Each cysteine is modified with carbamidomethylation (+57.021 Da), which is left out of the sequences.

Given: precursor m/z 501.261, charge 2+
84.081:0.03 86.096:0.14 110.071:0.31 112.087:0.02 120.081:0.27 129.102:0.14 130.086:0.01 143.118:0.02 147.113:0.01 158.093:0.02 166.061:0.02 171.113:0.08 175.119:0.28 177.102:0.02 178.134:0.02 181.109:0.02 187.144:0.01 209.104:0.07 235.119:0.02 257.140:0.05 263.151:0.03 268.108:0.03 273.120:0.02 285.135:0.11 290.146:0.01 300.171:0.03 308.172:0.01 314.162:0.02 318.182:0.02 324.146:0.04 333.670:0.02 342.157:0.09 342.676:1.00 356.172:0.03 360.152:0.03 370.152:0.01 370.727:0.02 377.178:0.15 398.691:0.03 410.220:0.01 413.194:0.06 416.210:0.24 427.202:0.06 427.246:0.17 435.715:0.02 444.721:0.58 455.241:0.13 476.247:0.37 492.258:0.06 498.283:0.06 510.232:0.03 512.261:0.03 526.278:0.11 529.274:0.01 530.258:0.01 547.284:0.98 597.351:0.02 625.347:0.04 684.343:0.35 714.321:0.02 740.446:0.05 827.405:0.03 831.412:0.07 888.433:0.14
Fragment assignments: y1 175.119; y2 290.146; y3 377.178; y4 476.247; y5 547.284; y6 684.343; y6(2+) 342.676; y7 831.412; y7(2+) 416.210; y8 888.433; y8(2+) 444.721; b2 171.113; b3 318.182; b4 455.241; b5 526.278; b6 625.347; b8 827.405; y1-17 158.093; y2-17 273.120; y3-17 360.152; y5-18 529.274; y5-17 530.258; y6-18(2+) 333.670; y8-18(2+) 435.715; b3-18 300.171; a2 143.118; a4 427.246; a5 498.283; a6 597.351; p-18(2+) 492.258; int(HA-28) 181.109; int(HA) 209.104; int(FH-28) 257.140; int(FH) 285.135; int(HAV) 308.172; int(GFH) 342.157; int(FHA) 356.172; int(GFHA) 413.194; L/I immonium 86.096; H immonium 110.071; R-17 immonium 112.087; F immonium 120.081
ID: IGFHAVSDR, secure, 99%
Modifications: none | Theoretical neutral mass: 1000.5090 Da | Residues the ladder does not order: none

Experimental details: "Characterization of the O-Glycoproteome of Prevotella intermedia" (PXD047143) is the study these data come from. Taxon: Prevotella intermedia ATCC 25611 = DSM 20706. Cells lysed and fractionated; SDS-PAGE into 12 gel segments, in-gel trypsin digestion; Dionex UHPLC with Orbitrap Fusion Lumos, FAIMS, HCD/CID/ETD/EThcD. The sample: strain: ATCC 25611. enzyme=trypsin. The instrument in this experiment was Orbitrap Fusion Lumos.